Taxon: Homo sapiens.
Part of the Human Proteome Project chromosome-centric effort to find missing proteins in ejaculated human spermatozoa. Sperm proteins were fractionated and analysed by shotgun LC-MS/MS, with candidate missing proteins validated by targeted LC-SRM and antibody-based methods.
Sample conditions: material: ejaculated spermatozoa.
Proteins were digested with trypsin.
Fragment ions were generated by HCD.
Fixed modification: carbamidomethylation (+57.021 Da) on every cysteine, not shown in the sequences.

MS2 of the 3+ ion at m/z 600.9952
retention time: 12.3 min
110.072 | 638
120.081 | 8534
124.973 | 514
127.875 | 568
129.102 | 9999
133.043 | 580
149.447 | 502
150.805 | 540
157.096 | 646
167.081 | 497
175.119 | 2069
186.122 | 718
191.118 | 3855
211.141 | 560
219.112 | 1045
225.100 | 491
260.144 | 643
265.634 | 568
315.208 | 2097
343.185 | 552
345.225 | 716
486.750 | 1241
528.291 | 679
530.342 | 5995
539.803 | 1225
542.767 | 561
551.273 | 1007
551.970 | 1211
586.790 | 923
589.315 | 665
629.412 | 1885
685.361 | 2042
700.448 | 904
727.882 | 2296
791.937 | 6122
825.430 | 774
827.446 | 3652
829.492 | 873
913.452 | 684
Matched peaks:
* 175.119 = y1
* 345.225 = y3
* 530.342 = y5
* 629.412 = y6
* 315.208 = y6 2+
* 700.448 = y7
* 829.492 = y8
* 727.882 = y13 2+
* 791.937 = y14 2+
* 528.291 = y14 3+
* 551.970 = y15 3+
* 219.112 = b2
* 486.750 = b8 2+
* 551.273 = b9 2+
* 586.790 = b10 2+
* 191.118 = a2
* 129.102 = int(VG-CO)
* 157.096 = int(VG)
* 186.122 = int(GK)
* 120.081 = Imm-F
Rank 1: FAKERQPDEAVGKVAR
Conf.: 99%
Chemical formula: C78H129N25O24
Calculated monoisotopic mass: 1799.9642 Da
Backbone bonds with an ion: 9 of 15
Source protein: A-kinase anchor protein 4 (AKAP4, Q5JQC9)
Position in protein: 828-843
Neutral mass: 1799.964 Da
Stretches of unproven order: E4-D8, G12-K13, V14-A15